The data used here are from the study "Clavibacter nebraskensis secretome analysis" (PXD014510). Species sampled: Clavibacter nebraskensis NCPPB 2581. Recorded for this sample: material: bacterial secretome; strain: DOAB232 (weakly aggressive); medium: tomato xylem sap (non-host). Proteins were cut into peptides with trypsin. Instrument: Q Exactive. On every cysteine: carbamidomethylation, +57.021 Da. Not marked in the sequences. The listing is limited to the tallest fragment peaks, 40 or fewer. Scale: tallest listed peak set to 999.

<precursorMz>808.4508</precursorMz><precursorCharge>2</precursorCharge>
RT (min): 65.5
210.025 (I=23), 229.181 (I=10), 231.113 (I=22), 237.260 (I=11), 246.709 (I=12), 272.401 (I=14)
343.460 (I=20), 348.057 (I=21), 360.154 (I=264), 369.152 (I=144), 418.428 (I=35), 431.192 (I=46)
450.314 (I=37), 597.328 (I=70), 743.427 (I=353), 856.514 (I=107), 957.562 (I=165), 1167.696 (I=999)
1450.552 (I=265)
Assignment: [Acetyl]-SFTAPITLPGLTLDK
Estimated probability: 90%
Competing matches: none
Mods: acetylation on the N-terminus
Precursor mass error: +0.1 ppm
Cleavages seen: 4 of 14
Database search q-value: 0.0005
Organism: Clavibacter nebraskensis
Observed mass: 1614.887 Da
Order not fixed by the main ion series: S1-A4, P5-I6, P9-K15
Ion assignments:
210.025 (I=23) <none>, 229.181 (I=10) <none>, 231.113 (I=22) <none>, 237.260 (I=11) <none>, 246.709 (I=12) <none>, 272.401 (I=14) <none>
343.460 (I=20) <none>, 348.057 (I=21) <none>, 360.154 (I=264) <b3-H2O>, 369.152 (I=144) <none>, 418.428 (I=35) <none>, 431.192 (I=46) <b4-H2O>
450.314 (I=37) <none>, 597.328 (I=70) <int. PGLTLD>, 743.427 (I=353) <y7>, 856.514 (I=107) <y8>, 957.562 (I=165) <y9>, 1167.696 (I=999) <y11>
1450.552 (I=265) <none>